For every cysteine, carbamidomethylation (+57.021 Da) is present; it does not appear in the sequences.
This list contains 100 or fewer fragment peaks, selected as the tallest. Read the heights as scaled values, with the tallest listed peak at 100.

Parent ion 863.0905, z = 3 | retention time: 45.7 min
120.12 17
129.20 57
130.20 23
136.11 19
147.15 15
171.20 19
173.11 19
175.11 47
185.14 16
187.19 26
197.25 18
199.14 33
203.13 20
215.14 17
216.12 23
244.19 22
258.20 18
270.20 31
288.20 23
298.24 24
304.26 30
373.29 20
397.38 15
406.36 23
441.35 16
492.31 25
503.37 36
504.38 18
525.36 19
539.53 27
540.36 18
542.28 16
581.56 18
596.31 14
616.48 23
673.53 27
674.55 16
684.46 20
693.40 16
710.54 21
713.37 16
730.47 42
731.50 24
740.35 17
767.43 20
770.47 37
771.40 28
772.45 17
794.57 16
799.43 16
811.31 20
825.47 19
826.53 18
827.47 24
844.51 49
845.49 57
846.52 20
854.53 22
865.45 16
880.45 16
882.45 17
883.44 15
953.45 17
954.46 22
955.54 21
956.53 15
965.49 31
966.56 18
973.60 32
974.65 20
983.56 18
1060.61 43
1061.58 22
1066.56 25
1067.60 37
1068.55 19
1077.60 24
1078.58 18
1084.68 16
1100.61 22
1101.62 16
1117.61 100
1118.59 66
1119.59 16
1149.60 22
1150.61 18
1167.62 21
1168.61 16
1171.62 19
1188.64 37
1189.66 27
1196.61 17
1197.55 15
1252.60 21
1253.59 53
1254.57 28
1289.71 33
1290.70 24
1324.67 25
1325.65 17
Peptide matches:
* TTPTPDNTNAATITAGSENGGITNLR | 99%
PTMs: none; Precursor error: -1.0 ppm; Backbone bonds with an ion: 14 of 25; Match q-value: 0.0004; Organism: Exaiptasia diaphana
Fragment annotation: 175.11 y1+ | 185.14 b2-H2O+ | 203.13 b2+ | 270.20 y2-H2O+ | 288.20 y2+ | 373.29 a4+ | 503.37 y4+ | 616.48 y5+ | 673.53 y6+ | 730.47 y7+ | 731.50 y7+ 13C | 827.47 y8-NH3+ | 844.51 y8+ | 880.45 y18++ | 973.60 y9+ | 974.65 y9+ 13C | 1060.61 y10+ | 1061.58 y10+ 13C | 1066.56 b11-H2O+ | 1084.68 b23-H2O++ or b11+ | 1100.61 y11-NH3+ | 1101.62 y11-NH3+ 13C | 1117.61 y11+ | 1118.59 y11+ 13C | 1167.62 b12-H2O+ | 1171.62 y12-NH3+ | 1188.64 y12+ | 1189.66 y12+ 13C | 1289.71 y13+ | 1290.70 y13+ 13C

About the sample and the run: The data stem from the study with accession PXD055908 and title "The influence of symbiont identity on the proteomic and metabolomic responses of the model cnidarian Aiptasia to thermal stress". The material is from Exaiptasia diaphana. Sample details: material: host tissue fraction (symbionts removed). Enzyme: trypsin. Fragment spectra were generated by HCD and measured on Orbitrap Fusion Lumos. The fragment scans are low resolution (about ±0.5 m/z).